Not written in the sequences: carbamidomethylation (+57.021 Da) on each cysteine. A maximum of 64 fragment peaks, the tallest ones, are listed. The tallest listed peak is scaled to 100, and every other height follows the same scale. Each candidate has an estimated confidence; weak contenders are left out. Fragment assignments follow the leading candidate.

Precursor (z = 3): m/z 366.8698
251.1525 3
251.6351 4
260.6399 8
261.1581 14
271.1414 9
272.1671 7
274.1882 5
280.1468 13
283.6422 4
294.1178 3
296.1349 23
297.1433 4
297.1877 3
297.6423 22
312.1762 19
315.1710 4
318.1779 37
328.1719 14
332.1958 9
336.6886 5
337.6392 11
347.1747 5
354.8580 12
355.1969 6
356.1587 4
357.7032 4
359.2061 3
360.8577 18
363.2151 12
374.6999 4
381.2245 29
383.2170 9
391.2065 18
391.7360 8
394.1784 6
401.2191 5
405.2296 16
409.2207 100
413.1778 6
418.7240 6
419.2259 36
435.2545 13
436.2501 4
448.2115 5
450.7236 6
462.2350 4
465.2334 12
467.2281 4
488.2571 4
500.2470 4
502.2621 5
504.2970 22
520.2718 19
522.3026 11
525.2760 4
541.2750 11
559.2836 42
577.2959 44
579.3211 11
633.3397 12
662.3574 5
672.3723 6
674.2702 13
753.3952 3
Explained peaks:
ion	m/z
y3 +GGK	261.1581
y4 +G	318.1779
y5 +T	419.2259
y6 +T	520.2718
y6 2+	260.6399
y7 +G	577.2959
b3 +HTG	296.1349
b4 +I	409.2207
b5 +I	522.3026
b6 +G	579.3211
b8 2+ +TT	391.2065
y5-H2O	401.2191
y6-H2O	502.2621
y6-H2O 2+	251.6351
y7-H2O	559.2836
y7-H2O 2+	280.1468
y8-H2O	672.3723
y8-H2O 2+	336.6886
b5-H2O	504.2970
b7-H2O	662.3574
a4	381.2245
parent-H2O 3+	360.8577
Top hit: HTGIIGTTGGGK
How sure: secure, 99%
Calculated mass: 1097.5829 Da | Intensity explained: 60% | Bond coverage: 7 of 11 | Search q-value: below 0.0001
Likely also present: RGNHEVMVR (3+), giving y2 274.1882, b3 328.1719, y3 405.2296, b4 465.2334, y5 633.3397

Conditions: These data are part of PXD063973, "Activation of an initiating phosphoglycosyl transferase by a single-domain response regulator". The origin of the sample is Myxococcus xanthus DK 1622. The sample: strain: DK1622 background; material: cells. Enzymatic digestion was performed using trypsin. Fragmentation was carried out by HCD, with Orbitrap Exploris 480 as the instrument.